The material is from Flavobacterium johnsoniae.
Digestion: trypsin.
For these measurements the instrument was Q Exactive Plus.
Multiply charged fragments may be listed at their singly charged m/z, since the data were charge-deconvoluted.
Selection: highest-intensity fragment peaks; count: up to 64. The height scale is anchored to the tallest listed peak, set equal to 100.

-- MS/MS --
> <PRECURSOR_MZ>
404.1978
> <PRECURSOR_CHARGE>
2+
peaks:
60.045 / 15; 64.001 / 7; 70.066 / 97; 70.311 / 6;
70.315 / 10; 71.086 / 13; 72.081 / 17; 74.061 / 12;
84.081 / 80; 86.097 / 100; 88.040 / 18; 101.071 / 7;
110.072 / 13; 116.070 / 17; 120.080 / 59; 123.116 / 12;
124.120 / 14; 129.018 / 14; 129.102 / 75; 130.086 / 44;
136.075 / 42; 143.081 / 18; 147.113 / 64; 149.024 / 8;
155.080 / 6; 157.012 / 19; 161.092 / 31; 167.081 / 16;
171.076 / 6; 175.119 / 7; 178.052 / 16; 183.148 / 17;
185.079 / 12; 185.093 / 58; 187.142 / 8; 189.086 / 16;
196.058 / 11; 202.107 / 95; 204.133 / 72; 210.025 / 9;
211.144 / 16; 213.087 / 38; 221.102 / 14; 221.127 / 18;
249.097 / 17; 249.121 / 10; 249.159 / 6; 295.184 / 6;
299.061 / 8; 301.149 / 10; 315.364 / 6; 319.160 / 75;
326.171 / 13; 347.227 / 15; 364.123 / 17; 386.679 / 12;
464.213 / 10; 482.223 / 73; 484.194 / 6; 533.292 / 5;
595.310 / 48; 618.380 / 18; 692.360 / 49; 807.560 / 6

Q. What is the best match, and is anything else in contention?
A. DPLYN[Deamidated]GK
ID confidence: near certain
Also possible: nothing close

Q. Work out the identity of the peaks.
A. 70.066 = imm. P, 84.081 = imm. K-NH3, 86.097 = imm. L/I, 88.040 = a1+, 129.102 = y1-H2O+, 130.086 = y1-NH3+, 136.075 = imm. Y, 147.113 = y1+, 183.148 = int. PL-CO, 185.093 = a2+, 204.133 = y2+, 211.144 = int. PL, 213.087 = b2+, 301.149 = y3-H2O+, 319.160 = y3+, 326.171 = b3+, 464.213 = y4-H2O+, 482.223 = y4+, 595.310 = y5+, 692.360 = y6+

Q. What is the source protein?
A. Uncharacterized conserved protein YbbC, DUF1343 family (SAMN05444388_102378, A0A1M5J472), residues 311 to 317; number of other genes with the same peptide: 1.

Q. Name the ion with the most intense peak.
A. At m/z 86.097: imm. L/I, corresponding to the immonium ion of leucine or isoleucine.